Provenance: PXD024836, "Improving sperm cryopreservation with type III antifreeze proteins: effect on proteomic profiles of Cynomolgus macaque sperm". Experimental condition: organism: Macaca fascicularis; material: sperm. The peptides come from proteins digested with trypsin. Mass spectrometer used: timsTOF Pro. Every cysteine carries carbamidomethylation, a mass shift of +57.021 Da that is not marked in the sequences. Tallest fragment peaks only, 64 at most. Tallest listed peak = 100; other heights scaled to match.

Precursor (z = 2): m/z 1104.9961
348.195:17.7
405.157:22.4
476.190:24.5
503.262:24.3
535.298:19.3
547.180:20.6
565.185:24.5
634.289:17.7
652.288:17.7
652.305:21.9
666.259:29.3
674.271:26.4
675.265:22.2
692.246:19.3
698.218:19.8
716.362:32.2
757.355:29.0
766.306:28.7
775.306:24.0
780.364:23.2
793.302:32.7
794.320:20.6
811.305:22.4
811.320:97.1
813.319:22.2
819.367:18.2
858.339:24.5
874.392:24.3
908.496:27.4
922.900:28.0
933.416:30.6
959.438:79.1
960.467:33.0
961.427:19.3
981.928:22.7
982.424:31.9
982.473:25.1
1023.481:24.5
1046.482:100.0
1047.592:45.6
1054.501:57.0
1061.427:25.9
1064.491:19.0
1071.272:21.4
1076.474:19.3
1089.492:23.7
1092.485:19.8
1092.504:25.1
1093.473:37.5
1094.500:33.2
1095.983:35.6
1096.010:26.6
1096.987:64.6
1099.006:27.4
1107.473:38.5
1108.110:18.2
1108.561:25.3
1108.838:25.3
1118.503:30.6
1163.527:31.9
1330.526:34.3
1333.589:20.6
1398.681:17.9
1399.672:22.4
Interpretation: FVTTDSCPLAASTCYSSTLK, probability 75%
Fragment annotation: 535.298 is y5 | 959.438 is y8 | 1046.482 is y9 | 1398.681 is y13 | 981.928 is y18^2 | 348.195 is b3 | 811.320 is b7 | 1092.504 is b10 | 1163.527 is b11 | 922.900 is y17-17^2 | 793.302 is b7-18 | 1333.589 is b13-18 | 1064.491 is a10 | 1096.010 is parent-18^2 | 405.157 is int. TTDS | 982.424 is y18^2 isotope